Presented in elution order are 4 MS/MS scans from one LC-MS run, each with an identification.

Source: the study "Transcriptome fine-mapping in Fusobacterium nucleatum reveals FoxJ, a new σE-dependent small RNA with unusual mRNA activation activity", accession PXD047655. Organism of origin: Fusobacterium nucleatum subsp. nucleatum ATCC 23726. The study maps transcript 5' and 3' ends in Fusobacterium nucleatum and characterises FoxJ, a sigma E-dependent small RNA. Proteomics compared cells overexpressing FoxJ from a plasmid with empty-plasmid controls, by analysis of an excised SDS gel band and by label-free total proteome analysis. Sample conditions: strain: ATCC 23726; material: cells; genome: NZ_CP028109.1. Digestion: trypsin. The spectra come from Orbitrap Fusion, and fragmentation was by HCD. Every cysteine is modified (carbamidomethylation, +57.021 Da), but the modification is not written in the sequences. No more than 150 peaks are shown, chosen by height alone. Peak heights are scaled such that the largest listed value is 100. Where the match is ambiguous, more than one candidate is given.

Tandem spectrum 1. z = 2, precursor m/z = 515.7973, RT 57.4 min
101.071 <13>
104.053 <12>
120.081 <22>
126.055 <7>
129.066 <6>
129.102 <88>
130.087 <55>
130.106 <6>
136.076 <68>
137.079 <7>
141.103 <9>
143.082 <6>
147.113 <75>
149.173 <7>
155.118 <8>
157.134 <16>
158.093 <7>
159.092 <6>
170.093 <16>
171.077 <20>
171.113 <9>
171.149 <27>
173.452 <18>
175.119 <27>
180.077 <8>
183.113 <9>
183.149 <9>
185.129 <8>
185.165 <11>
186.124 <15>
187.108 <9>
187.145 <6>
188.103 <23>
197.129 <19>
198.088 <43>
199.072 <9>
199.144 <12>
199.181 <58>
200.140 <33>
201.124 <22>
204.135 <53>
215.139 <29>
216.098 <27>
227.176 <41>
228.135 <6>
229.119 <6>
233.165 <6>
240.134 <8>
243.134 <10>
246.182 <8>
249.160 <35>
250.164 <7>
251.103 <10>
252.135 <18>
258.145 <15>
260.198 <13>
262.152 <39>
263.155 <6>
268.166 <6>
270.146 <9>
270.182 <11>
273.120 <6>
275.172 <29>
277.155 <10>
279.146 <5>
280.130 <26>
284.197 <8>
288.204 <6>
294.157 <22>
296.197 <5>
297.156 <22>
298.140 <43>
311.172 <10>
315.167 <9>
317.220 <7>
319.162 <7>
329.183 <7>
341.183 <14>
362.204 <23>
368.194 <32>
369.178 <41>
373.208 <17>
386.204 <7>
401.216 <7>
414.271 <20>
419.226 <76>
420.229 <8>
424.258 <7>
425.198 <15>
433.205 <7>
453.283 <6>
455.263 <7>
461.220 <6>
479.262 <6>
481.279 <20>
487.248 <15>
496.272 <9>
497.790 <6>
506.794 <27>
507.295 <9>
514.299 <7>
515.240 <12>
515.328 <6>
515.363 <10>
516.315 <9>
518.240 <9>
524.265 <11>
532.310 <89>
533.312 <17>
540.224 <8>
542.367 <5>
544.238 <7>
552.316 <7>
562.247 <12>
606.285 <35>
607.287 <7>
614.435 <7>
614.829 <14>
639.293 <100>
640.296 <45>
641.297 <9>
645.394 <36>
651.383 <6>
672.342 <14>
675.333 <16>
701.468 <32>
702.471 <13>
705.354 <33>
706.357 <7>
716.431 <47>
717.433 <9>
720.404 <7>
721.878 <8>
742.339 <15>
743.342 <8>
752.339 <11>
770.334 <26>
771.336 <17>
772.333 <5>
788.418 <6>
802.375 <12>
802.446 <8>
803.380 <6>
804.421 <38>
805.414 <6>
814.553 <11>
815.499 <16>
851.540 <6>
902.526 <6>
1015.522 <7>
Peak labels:
- 101.07: a(1)
- 129.10: y(1)-H2O
- 130.09: y(1)-NH3
- 130.11: y(1)-H2O iso1
- 147.11: y(1)
- 186.12: y(2)-H2O
- 187.11: y(2)-NH3
- 188.10: a(2)
- 198.09: b(2)-H2O
- 199.07: b(2)-NH3
- 204.14: y(2)
- 216.10: b(2)
- 258.15: y(3)-NH3
- 273.12: int. GSAG
- 275.17: y(3)
- 284.20: int. VAI
- 297.16: b(3)-H2O
- 298.14: b(3)-NH3
- 315.17: b(3)
- 329.18: int. LGSA
- 362.20: y(4)
- 368.19: b(4)-H2O
- 369.18: b(4)-NH3
- 386.20: b(4)
- 401.22: y(5)-H2O
- 419.23: y(5)
- 420.23: y(5) iso1
- 481.28: b(5)-H2O
- 506.79: p-H2O(2+)
- 507.30: p-H2O(2+) iso1
- 532.31: y(6)
- 533.31: y(6) iso1
- 645.39: y(7)
- 651.38: b(7)-H2O
- 716.43: y(8)
- 717.43: y(8) iso1
- 815.50: y(9)
- 902.53: y(10)
Suggested sequence: QSVAILGSAGK
Match probability: 99%
Modifications: none | Formula: C44H79N13O15 | Calculated monoisotopic mass: 1029.5819 Da | Precursor error: -1.8 ppm | Matched intensity: 39% | Organism: Fusobacterium nucleatum

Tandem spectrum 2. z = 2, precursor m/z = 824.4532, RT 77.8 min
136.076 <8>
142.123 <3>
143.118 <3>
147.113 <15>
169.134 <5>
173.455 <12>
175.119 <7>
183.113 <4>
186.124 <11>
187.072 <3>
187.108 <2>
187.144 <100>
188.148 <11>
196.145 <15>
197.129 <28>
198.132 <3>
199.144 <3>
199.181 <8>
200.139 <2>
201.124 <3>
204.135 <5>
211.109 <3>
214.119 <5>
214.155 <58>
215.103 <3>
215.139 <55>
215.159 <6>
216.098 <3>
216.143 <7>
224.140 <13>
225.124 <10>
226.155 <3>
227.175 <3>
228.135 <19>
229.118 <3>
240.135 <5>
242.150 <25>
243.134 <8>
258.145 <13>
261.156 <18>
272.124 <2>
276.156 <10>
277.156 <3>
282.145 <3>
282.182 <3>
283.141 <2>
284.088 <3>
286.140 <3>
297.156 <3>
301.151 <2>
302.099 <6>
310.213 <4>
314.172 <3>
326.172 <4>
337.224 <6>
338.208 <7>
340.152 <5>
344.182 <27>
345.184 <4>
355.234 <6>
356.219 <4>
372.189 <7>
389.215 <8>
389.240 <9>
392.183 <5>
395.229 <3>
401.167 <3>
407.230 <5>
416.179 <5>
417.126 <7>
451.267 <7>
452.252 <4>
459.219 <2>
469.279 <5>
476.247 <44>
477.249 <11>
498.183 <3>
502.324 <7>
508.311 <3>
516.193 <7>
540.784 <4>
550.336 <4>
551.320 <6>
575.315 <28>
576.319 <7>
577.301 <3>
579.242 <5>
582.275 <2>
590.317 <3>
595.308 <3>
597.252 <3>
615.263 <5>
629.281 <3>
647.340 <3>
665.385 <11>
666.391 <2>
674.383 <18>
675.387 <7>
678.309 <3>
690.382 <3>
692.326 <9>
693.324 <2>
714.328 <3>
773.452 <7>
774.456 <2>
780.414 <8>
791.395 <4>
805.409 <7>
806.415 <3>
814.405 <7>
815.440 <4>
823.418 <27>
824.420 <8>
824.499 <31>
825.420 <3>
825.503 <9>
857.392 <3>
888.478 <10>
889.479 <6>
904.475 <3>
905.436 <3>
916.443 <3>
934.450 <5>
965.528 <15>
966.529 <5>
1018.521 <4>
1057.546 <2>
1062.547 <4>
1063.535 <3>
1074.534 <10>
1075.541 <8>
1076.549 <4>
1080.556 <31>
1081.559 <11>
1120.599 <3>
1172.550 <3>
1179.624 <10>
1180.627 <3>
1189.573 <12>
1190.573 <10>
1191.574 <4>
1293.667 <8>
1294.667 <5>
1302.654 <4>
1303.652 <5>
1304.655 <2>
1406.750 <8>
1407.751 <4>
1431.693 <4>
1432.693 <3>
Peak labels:
- 136.08: imm Y
- 147.11: y(1)
- 214.16: a(2)
- 215.16: a(2) iso1
- 224.14: b(2)-H2O
- 225.12: b(2)-NH3
- 242.15: b(2)
- 258.15: y(2)-H2O
- 272.12: int. VDG
- 276.16: y(2)
- 301.15: int. DGK
- 337.22: b(3)-H2O
- 338.21: b(3)-NH3
- 355.23: b(3)
- 356.22: int. LLE
- 389.24: y(3)
- 392.18: int. DYL
- 416.18: int. DGKD
- 451.27: b(4)-H2O
- 452.25: b(4)-NH3
- 469.28: b(4)
- 502.32: y(4)
- 540.78: y(9)(2+)
- 550.34: b(5)-H2O
- 551.32: b(5)-NH3
- 590.32: y(10)(2+)
- 647.34: y(11)(2+)
- 665.39: y(5)
- 666.39: y(5) iso1
- 780.41: y(6)
- 815.44: p-H2O(2+)
- 965.53: y(8)
- 966.53: y(8) iso1
- 1062.55: y(9)-H2O
- 1063.54: y(9)-NH3
- 1080.56: y(9)
- 1081.56: y(9) iso1
- 1179.62: y(10)
- 1180.63: y(10) iso1
- 1293.67: y(11)
- 1294.67: y(11) iso1
- 1406.75: y(12)
- 1407.75: y(12) iso1
Suggested sequence: QIINVDGKDYLLEK
Match probability: 99%
Modifications: none | Formula: C74H122N18O24 | Calculated monoisotopic mass: 1646.8879 Da | Precursor error: +2.4 ppm | Matched intensity: 31% | Organism: Fusobacterium nucleatum

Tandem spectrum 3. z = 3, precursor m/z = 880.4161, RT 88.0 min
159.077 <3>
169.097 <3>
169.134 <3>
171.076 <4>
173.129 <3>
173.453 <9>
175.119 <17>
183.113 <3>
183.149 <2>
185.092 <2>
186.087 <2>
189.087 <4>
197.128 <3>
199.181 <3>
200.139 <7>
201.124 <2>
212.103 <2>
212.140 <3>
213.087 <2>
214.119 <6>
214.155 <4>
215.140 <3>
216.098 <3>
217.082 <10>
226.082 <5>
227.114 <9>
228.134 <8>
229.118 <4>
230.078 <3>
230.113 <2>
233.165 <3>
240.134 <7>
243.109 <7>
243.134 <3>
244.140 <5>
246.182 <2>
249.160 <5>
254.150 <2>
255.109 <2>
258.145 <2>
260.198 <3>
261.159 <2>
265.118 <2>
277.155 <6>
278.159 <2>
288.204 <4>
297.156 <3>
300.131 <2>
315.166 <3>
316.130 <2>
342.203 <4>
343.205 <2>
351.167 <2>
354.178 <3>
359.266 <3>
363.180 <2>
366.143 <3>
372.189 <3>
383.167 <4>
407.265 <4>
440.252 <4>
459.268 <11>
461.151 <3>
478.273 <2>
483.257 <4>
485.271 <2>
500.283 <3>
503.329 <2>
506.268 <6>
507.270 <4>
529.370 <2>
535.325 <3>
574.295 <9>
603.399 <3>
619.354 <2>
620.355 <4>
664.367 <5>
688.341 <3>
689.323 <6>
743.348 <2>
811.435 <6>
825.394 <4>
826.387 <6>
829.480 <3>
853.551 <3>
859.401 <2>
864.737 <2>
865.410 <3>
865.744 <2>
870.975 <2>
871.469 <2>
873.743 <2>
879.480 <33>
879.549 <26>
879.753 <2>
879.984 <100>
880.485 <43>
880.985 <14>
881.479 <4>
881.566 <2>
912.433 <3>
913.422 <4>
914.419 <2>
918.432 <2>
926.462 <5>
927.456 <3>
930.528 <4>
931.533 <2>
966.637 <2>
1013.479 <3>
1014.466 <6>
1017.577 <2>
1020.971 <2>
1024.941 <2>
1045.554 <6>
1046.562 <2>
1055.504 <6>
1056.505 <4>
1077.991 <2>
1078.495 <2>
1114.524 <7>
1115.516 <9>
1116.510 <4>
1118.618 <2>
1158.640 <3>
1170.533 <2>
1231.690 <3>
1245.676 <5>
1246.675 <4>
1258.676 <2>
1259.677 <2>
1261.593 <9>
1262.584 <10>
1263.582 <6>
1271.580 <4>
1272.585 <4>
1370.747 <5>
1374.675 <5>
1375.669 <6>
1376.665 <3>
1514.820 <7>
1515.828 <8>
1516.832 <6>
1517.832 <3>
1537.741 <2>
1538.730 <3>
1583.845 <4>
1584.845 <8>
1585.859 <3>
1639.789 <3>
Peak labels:
- 159.08: b(2)
- 175.12: y(1)
- 240.13: b(3)-H2O
- 258.15: b(3)
- 288.20: y(2)
- 297.16: int. TVN-H2O
- 315.17: int. TVN
- 354.18: b(4)-H2O
- 372.19: b(4)
- 459.27: y(4)
- 485.27: b(5)
- 574.30: y(5)
- 688.34: y(12)(2+)
- 689.32: y(6)
- 826.39: y(7)
- 913.42: y(8)
- 914.42: y(8) iso1
- 1014.47: y(9)
- 1020.97: y(18)(2+)
- 1077.99: y(19)(2+)
- 1078.50: y(19)(2+) iso1
- 1115.52: y(10)
- 1116.51: y(10) iso1
- 1262.58: y(11)
- 1263.58: y(11) iso1
- 1375.67: y(12)
- 1376.67: y(12) iso1
- 1538.73: y(13)
- 1639.79: y(14)
Suggested sequence: GTVNLNADNTTYLFTTSHN(deam)DGNLR
Match probability: 98%
Modifications: deamidation on N19 | Formula: C111H171N33O42 | Calculated monoisotopic mass: 2638.2259 Da | Precursor error: +0.2 ppm | Matched intensity: 19% | Organism: Fusobacterium nucleatum

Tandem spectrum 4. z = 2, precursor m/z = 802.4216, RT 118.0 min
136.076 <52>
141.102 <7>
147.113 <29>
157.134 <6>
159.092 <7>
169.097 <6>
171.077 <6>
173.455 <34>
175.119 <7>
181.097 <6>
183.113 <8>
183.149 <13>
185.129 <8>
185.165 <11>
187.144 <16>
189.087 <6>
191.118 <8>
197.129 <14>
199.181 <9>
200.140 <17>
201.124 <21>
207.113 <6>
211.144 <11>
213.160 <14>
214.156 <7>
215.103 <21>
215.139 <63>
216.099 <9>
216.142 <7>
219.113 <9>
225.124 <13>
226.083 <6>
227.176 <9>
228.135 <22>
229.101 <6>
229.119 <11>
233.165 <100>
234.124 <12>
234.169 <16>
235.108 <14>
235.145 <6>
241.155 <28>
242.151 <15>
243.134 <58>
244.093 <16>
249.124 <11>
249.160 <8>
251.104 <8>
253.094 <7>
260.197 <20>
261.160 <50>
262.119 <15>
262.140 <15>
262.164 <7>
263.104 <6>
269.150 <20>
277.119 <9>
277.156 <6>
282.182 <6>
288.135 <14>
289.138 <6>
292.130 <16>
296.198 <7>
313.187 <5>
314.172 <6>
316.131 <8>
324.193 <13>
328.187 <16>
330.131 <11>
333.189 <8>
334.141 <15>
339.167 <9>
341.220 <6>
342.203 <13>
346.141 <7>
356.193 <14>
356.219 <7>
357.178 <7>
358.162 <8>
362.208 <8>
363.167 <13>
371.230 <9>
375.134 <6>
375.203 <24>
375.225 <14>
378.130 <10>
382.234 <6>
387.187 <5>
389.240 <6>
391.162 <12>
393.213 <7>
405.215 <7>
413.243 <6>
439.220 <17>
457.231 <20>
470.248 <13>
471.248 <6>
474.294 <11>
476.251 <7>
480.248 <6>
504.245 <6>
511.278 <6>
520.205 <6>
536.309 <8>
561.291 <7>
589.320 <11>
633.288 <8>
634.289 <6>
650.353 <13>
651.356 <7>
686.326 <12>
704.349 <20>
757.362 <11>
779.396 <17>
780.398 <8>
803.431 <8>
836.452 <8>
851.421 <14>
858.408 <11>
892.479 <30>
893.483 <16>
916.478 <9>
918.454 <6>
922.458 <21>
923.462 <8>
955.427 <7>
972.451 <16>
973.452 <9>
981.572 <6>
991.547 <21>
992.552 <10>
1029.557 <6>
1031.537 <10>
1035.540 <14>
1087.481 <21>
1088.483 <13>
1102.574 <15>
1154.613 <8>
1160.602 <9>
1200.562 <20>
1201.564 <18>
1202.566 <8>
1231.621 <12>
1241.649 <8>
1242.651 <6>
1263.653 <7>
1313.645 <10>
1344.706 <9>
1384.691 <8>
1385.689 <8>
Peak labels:
- 136.08: imm Y
- 147.11: y(1)
- 233.17: a(2)
- 234.17: a(2) iso1
- 260.20: y(2)
- 261.16: b(2)
- 262.16: b(2) iso1
- 324.19: int. VLE-H2O
- 339.17: int. LEN-H2O
- 342.20: int. VLE
- 357.18: int. LEN
- 362.21: b(3)
- 371.23: y(3)-H2O
- 389.24: y(3)
- 391.16: int. ENF
- 504.25: int. LENF
- 520.21: int. ENFE
- 536.31: y(4)
- 650.35: y(5)
- 651.36: y(5) iso1
- 779.40: y(6)
- 780.40: y(6) iso1
- 892.48: y(7)
- 893.48: y(7) iso1
- 991.55: y(8)
- 992.55: y(8) iso1
- 1154.61: y(9)
- 1241.65: y(10)
- 1242.65: y(10) iso1
Suggested sequence: LFTSYVLENFELK with an M+1 precursor
Match probability: 99%
Modifications: none | Formula: C77H115N15O22 | Calculated monoisotopic mass: 1601.8341 Da | Matched intensity: 27% | Organism: Fusobacterium nucleatum